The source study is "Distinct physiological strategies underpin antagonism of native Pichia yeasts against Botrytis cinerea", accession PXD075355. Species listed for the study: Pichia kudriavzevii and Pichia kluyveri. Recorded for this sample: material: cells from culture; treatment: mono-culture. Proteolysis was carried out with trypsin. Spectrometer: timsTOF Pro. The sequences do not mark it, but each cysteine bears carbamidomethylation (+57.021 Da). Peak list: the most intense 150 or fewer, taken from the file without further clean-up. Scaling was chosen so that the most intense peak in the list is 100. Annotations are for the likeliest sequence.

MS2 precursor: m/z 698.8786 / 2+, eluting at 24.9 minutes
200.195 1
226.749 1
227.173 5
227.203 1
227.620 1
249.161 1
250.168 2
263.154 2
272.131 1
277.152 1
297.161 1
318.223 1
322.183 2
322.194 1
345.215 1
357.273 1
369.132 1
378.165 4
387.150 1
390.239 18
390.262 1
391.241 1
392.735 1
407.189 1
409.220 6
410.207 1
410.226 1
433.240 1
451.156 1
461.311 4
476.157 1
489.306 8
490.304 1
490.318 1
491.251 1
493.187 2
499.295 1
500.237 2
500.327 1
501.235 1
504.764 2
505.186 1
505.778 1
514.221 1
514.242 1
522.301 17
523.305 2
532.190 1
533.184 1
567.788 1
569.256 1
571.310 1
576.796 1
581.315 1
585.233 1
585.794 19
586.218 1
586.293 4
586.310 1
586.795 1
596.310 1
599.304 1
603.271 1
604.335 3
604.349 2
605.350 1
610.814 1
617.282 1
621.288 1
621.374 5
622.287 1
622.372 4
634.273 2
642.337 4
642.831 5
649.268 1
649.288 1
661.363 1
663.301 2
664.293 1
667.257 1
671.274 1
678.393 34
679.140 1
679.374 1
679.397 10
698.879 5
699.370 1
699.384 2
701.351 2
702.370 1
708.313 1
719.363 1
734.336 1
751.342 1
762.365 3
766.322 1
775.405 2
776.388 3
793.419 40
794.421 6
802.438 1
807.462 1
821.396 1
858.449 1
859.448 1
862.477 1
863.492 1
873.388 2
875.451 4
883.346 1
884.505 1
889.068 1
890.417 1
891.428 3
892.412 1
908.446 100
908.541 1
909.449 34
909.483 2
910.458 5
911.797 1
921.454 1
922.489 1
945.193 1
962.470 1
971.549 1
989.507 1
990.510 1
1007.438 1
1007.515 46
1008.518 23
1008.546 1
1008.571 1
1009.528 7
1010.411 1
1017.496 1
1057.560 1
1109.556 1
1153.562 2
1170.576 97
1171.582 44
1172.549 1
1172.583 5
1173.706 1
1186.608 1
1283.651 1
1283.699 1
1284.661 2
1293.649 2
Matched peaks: 322.183: y2, 409.220: y3, 522.301: y4, 621.374: y5, 678.393: y6, 793.419: y7, 908.446: y8, 1007.515: y9, 1170.576: y10, 585.794: y10++, 1283.651: y11, 642.337: y11++, 227.173: b2, 390.239: b3, 489.306: b4, 604.335: b5, 719.363: b6, 776.388: b7, 875.451: b8, 604.349: y5-NH3, 661.363: y6-NH3, 775.405: y7-H2O, 891.428: y8-NH3, 989.507: y9-H2O, 1153.562: y10-NH3, 576.796: y10-H2O++, 701.351: b6-H2O, 1057.560: b10-H2O, 461.311: a4, 698.879: precursor++, 249.161: internal IY-CO, 277.152: internal IY, 378.165: internal YVD, 387.150: internal VDDG, 491.251: internal IYVD, 391.241: b3 13C, 410.226: y3 13C, 523.305: y4 13C, 586.293: y10++ 13C, 586.795: y10++ 13C2, 605.350: y5-NH3 13C, 622.372: y5 13C, 679.397: y6 13C, 699.384: precursor++ 13C, 794.421: y7 13C, 909.449: y8 13C, 910.458: y8 13C2, 990.510: y9-H2O 13C, 1008.518: y9 13C, 1009.528: y9 13C2, 1171.582: y10 13C, 1172.583: y10 13C2
Proposed peptide: IIYVDDGVLSFR (confident, 99%)
Modifications: none
Share of listed intensity explained: 86%
Cleavages seen: 10 of 11
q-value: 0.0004